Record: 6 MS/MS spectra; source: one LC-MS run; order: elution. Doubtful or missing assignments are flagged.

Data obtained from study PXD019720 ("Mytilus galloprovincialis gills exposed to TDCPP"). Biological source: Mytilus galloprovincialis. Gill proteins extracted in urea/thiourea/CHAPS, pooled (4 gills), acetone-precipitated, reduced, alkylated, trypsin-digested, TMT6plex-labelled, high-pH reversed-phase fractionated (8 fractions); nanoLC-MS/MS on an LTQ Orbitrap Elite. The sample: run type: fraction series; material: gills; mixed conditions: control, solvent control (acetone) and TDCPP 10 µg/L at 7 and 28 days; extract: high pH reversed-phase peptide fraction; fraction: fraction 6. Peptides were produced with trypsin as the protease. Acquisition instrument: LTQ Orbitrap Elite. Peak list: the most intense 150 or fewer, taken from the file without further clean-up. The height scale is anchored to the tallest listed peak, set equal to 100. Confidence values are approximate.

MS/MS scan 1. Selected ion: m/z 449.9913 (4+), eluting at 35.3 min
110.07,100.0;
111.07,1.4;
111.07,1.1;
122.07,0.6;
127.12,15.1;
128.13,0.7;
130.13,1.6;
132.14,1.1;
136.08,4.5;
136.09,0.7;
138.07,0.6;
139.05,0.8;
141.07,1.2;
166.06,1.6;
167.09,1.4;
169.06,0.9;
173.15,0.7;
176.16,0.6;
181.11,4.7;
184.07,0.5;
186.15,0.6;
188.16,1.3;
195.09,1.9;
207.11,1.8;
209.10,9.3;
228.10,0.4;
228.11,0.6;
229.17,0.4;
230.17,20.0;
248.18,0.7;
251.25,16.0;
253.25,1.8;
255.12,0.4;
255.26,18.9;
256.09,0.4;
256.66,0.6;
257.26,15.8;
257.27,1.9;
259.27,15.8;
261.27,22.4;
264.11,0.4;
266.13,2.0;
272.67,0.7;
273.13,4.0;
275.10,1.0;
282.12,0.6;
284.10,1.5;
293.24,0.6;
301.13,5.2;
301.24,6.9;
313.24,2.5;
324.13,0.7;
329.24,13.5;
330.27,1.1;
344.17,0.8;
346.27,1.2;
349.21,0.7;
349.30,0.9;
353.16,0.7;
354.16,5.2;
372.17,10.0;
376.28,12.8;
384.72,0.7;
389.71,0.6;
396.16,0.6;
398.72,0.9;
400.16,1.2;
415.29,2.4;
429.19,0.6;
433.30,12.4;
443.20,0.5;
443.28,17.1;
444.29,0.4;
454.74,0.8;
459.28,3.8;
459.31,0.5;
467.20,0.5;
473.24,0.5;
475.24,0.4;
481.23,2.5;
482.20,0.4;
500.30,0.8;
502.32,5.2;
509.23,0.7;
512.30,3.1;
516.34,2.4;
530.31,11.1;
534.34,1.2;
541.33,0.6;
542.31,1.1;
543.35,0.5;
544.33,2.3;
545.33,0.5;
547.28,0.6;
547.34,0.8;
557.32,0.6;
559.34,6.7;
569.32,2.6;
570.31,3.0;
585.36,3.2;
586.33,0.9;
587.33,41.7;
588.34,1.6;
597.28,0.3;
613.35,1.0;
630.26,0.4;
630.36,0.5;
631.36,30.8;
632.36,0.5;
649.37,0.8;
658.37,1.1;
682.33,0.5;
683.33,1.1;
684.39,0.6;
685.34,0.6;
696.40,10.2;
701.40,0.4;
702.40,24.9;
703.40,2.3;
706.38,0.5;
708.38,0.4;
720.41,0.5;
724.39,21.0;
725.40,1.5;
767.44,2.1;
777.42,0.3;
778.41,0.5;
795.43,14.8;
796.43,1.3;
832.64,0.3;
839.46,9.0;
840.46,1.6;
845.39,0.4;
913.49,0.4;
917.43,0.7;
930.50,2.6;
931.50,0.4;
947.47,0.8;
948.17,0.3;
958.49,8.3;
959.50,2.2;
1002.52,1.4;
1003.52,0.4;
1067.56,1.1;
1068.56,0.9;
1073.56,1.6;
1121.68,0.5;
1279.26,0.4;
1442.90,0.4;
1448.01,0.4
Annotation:
- y1, 376.28
- y2, 433.30
- y3, 534.34
- y4, 631.36
- y5, 702.40
- y6, 839.46
- y7, 1002.52
- y8, 1073.56
- b1, 329.24
- b2, 443.28
- b3, 530.31
- b4, 587.33
- b5, 724.39
- b6, 795.43
- b7, 958.49
- y3-H2O, 516.34
- y4-H2O, 613.35
- y5-H2O, 684.39
- b3-H2O, 512.30
- b4-H2O, 569.32
- b4-NH3, 570.31
- b5-H2O, 706.38
- b6-H2O, 777.42
- b6-NH3, 778.41
- b6-NH3²⁺, 389.71
- a1, 301.24
- a2, 415.29
- a3, 502.32
- a4, 559.34
- a5, 696.40
- a6, 767.44
- a7, 930.50
- internal AD[-18.0106]-CO, 141.07
- internal GH-CO, 167.09
- internal AD[-18.0106], 169.06
- internal HA-CO, 181.11
- internal GH, 195.09
- internal HA, 209.10
- internal D[-18.0106]TG, 256.09
- internal SGH-H2O, 264.11
- internal GHA, 266.13
- internal YH-CO, 273.13
- internal SGH, 282.12
- internal YH, 301.13
- internal SGHA, 353.16
- internal HAY, 372.17
- internal NSGH, 396.16
- internal GHAY, 429.19
- internal AYHA, 443.20
- internal HAYH, 509.23
- imm(H), 110.07
- imm(Y), 136.08
- whole tag, 230.17
- tag reporter, 127.12
- tag reporter, 128.13
- tag reporter, 130.13
- imm(H) 13C, 111.07
- b2 13C, 444.29
- b4 13C, 588.34
- y4 13C, 632.36
- y5 13C, 703.40
- b5 13C, 725.40
- b6 13C, 796.43
- y6 13C, 840.46
- a7 13C, 931.50
- b7 13C, 959.50
- y7 13C, 1003.52
Ranking: {"[+229.1629]-VNSGHAYHAD[-18.0106]TGK[+229.1629]": "55%", "[+229.1629]-VNSGHAYHADT[-18.0106]GK[+229.1629]": "30%"}
Same sequence; the site is what is uncertain.

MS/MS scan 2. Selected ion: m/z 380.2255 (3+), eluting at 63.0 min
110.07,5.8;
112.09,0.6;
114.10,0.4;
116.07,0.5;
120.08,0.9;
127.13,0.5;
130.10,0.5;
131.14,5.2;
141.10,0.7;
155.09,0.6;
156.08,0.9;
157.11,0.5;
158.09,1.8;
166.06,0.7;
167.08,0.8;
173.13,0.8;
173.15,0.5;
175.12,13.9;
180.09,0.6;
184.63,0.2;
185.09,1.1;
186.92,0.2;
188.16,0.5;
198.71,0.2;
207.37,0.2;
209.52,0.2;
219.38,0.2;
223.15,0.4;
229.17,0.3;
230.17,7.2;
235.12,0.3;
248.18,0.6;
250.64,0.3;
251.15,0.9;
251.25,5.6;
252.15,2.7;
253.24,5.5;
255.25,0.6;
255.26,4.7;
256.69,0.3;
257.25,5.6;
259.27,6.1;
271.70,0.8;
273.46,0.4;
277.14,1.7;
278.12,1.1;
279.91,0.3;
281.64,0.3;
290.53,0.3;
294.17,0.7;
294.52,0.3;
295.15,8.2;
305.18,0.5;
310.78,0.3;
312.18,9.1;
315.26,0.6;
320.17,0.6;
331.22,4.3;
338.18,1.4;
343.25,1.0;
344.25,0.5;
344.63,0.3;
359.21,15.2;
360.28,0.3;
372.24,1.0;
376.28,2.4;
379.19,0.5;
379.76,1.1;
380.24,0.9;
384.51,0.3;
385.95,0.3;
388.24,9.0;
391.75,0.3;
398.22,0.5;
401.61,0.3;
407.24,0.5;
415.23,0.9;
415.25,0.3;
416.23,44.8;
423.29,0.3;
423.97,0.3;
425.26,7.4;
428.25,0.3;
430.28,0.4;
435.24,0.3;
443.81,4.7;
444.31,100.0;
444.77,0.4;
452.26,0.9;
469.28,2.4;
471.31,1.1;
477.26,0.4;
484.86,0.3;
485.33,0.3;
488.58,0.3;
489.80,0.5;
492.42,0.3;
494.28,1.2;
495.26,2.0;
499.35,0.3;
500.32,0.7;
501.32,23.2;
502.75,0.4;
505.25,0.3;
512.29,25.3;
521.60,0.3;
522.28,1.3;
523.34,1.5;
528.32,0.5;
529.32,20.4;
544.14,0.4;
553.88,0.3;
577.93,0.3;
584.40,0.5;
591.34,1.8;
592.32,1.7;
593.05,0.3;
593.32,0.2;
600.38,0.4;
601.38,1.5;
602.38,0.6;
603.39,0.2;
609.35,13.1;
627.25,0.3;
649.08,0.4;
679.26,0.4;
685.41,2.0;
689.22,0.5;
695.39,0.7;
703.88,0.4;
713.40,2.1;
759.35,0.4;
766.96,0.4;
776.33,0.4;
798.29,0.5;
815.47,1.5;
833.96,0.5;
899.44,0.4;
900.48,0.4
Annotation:
- y1, 175.12
- y2, 312.18
- y3, 425.26
- y4, 512.29
- y5, 609.35
- y5²⁺, 305.18
- b1, 359.21
- b2, 416.23
- b3, 529.32
- b5, 713.40
- y1-H2O, 157.11
- y1-NH3, 158.09
- y2-H2O, 294.17
- y2-NH3, 295.15
- y4-H2O, 494.28
- y4-NH3, 495.26
- y5-H2O, 591.34
- y5-NH3, 592.32
- b2-H2O, 398.22
- b5-H2O, 695.39
- a1, 331.22
- a2, 388.24
- a3, 501.32
- a5, 685.41
- internal PS-H2O, 167.08
- internal PS, 185.09
- internal IH-CO, 223.15
- internal IH, 251.15
- internal SIH-H2O, 320.17
- internal SIH, 338.18
- internal PSIH, 435.24
- imm(H), 110.07
- imm(R-NH3), 112.09
- whole tag, 230.17
- tag reporter, 127.13
- tag reporter, 131.14
Ranking: {"[+229.1629]-EGLPSIHR isolated at M+1": "99%"}

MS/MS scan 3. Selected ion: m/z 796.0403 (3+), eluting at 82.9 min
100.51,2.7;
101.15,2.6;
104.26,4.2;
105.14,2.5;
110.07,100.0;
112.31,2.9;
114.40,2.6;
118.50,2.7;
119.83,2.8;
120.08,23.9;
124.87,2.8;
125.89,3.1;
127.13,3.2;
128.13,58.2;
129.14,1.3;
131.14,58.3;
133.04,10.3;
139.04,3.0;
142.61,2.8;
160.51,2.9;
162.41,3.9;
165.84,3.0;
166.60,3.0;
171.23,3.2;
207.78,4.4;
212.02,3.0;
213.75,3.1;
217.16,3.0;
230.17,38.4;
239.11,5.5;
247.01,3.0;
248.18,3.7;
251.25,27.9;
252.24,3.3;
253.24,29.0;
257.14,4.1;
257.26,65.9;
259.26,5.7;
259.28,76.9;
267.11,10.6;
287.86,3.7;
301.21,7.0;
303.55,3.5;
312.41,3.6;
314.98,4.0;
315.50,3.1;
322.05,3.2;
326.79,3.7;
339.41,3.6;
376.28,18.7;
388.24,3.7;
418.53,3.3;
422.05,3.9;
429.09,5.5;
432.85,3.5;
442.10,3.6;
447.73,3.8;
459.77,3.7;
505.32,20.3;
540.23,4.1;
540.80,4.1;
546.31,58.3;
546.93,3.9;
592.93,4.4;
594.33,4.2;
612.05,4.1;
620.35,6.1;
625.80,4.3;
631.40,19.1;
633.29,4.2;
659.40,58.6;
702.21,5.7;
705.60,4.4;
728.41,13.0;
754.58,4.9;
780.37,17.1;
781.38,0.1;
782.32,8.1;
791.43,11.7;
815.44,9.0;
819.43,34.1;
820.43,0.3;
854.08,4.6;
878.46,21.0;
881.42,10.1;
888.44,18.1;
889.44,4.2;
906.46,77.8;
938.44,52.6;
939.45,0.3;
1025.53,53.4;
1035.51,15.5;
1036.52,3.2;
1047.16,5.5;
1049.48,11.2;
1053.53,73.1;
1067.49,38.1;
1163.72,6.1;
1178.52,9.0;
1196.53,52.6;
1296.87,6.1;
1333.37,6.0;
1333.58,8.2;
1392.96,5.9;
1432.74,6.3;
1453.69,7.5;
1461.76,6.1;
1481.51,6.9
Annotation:
- y1, 376.28
- y2, 505.32
- y3, 620.35
- y4, 780.37
- y5, 881.42
- y6, 938.44
- y7, 1067.49
- y8, 1196.53
- y9, 1333.58
- b1, 301.21
- b2, 388.24
- b4, 546.31
- b5, 659.40
- b6, 819.43
- b7, 906.46
- b8, 1053.53
- y7-H2O, 1049.48
- y8-H2O, 1178.52
- b7-H2O, 888.44
- b8-H2O, 1035.51
- a5, 631.40
- a6, 791.43
- a7, 878.46
- a8, 1025.53
- internal HE-CO, 239.11
- internal HE, 267.11
- imm(H), 110.07
- imm(F), 120.08
- imm(C(cam)), 133.04
- whole tag, 230.17
- tag reporter, 127.13
- tag reporter, 128.13
- tag reporter, 129.14
- tag reporter, 131.14
- y4 13C, 781.38
- b6 13C, 820.43
- b7-H2O 13C, 889.44
- y6 13C, 939.45
- b8-H2O 13C, 1036.52
Ranking: {"[+229.1629]-ASTGIC[+57.0215]SFHEEGTC[+57.0215]DEK[+229.1629]": "99%"}

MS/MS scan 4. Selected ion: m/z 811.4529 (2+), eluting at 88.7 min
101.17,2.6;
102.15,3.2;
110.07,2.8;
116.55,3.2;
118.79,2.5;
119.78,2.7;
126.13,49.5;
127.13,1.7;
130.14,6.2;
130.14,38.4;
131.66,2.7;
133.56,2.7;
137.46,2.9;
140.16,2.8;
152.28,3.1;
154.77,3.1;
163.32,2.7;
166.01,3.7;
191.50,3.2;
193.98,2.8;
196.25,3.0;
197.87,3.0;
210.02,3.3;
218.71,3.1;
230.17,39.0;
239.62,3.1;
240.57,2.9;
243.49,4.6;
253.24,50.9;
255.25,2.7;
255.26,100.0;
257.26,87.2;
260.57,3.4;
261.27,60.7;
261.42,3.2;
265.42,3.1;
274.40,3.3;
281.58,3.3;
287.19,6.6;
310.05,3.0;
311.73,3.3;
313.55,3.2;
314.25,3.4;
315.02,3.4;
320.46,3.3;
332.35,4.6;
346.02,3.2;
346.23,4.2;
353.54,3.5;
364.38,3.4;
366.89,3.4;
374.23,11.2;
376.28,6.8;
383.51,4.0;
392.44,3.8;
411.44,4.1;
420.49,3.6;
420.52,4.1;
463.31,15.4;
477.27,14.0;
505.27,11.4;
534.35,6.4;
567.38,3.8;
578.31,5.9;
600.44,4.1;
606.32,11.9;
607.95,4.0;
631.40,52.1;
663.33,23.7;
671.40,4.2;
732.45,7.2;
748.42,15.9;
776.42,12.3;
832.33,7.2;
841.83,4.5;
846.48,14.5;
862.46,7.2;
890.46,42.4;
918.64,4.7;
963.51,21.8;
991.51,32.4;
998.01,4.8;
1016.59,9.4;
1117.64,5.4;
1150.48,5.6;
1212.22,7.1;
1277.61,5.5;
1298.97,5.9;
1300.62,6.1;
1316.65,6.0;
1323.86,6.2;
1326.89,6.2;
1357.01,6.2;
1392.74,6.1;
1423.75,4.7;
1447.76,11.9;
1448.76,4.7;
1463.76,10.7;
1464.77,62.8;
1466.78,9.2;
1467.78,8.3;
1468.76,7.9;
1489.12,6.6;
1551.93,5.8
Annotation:
- y1, 376.28
- y2, 463.31
- y3, 534.35
- y4, 631.40
- y5, 732.45
- y6, 846.48
- y8, 1016.59
- y9, 1117.64
- b1, 287.19
- b2, 374.23
- b3, 505.27
- b4, 606.32
- b5, 663.33
- b6, 776.42
- b7, 890.46
- b8, 991.51
- a2, 346.23
- a3, 477.27
- a6, 748.42
- a7, 862.46
- a8, 963.51
- whole tag, 230.17
- tag reporter, 126.13
- tag reporter, 127.13
- tag reporter, 130.14
- tag reporter, 130.14
Ranking: {"[+229.1629]-GSMTGLNTPASK[+229.1629]": "75%"}

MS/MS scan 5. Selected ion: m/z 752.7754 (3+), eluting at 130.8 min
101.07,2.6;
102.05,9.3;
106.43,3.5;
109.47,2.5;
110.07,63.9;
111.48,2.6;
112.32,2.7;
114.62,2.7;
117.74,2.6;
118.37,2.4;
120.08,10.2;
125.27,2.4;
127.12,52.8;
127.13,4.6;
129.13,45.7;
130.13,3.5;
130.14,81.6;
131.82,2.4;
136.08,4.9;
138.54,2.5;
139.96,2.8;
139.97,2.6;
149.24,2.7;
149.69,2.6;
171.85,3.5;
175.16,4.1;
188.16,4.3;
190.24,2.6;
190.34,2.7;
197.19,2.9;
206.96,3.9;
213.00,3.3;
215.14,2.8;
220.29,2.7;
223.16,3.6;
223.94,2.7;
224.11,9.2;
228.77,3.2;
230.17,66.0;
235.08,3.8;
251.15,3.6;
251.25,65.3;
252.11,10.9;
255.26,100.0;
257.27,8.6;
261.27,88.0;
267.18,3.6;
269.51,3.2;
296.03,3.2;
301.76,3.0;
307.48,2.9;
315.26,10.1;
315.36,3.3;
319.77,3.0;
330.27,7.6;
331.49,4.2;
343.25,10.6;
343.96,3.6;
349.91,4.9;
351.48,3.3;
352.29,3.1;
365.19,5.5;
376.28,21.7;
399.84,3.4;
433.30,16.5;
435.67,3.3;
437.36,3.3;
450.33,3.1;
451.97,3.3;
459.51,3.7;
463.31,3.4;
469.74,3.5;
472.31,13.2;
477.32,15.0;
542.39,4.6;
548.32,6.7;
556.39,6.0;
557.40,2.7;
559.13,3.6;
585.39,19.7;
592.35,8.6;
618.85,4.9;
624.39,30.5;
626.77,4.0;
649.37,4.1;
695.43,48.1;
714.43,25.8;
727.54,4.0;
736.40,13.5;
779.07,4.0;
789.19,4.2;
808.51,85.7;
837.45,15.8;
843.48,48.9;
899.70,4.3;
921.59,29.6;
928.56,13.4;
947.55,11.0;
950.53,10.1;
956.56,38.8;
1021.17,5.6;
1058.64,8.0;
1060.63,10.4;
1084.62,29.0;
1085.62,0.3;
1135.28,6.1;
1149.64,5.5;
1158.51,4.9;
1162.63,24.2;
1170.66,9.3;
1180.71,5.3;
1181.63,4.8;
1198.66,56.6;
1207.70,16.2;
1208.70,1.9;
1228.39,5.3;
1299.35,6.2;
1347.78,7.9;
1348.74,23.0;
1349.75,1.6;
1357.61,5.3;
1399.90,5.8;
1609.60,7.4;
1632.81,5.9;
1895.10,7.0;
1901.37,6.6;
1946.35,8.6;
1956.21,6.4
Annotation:
- y1, 376.28
- y2, 477.32
- y3, 624.39
- y4, 695.43
- y5, 808.51
- y6, 921.59
- b2, 472.31
- b3, 585.39
- b4, 714.43
- b5, 843.48
- b6, 956.56
- b7, 1084.62
- b8, 1198.66
- b8-NH3, 1181.63
- a1, 330.27
- a6, 928.56
- a8, 1170.66
- internal HI-CO, 223.16
- internal NH-CO, 224.11
- internal HI, 251.15
- internal NH, 252.11
- internal NHI, 365.19
- imm(Q), 101.07
- imm(E), 102.05
- imm(H), 110.07
- imm(F), 120.08
- whole tag, 230.17
- tag reporter, 127.12
- tag reporter, 127.13
- tag reporter, 129.13
- tag reporter, 130.13
- tag reporter, 130.14
- b7 13C, 1085.62
Ranking: {"K[+229.1629]NIEELQNHILAFTK[+229.1629]": "99%"}

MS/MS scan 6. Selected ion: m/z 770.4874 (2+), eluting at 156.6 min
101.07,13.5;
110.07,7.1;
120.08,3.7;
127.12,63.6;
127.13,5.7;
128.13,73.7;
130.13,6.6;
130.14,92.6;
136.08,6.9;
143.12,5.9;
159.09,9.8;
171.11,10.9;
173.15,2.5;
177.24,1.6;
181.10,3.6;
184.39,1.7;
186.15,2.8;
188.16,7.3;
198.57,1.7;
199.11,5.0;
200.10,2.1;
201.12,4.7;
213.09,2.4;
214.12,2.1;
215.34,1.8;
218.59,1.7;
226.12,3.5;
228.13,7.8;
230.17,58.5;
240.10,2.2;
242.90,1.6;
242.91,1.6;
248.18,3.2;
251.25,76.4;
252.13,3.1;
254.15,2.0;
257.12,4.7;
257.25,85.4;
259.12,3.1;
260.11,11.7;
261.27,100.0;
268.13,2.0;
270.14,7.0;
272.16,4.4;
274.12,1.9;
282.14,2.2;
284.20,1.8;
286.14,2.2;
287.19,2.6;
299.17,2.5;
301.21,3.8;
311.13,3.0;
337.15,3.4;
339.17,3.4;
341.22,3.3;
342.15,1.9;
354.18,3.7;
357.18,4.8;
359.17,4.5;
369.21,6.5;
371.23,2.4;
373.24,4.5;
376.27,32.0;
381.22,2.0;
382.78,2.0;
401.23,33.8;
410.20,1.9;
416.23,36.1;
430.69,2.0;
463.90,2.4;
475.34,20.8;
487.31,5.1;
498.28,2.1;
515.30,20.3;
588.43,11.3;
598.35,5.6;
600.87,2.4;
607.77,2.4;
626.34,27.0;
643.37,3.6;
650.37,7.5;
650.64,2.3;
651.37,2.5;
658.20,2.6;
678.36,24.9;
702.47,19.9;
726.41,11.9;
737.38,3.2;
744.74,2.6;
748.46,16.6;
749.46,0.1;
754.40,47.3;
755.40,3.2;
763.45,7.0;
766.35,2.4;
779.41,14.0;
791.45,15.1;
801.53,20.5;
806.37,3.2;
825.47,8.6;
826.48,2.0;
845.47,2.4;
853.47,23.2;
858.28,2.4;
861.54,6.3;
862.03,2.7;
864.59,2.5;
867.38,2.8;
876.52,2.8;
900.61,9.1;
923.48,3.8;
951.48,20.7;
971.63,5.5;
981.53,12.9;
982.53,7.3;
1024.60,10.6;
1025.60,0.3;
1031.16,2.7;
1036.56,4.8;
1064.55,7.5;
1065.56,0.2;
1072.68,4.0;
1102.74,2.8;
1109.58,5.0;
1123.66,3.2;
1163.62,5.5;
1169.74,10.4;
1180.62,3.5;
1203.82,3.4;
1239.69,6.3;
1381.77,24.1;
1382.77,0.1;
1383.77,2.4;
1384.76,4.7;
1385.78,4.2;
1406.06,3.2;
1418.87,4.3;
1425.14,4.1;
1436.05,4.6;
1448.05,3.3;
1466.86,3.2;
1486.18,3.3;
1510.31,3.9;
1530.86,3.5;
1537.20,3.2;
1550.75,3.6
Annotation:
- y1, 376.27
- y2, 475.34
- y3, 588.43
- y4, 702.47
- y5, 801.53
- y6, 900.61
- y7, 971.63
- y8, 1072.68
- y9, 1169.74
- b2, 171.11
- b3, 284.20
- b4, 371.23
- a2, 143.12
- whole tag, 230.17
- tag reporter, 127.12
- tag reporter, 127.13
- tag reporter, 128.13
- tag reporter, 130.13
- tag reporter, 130.14
Ranking: {"VAISPTAVVNLVK[+229.1629]": "90%"}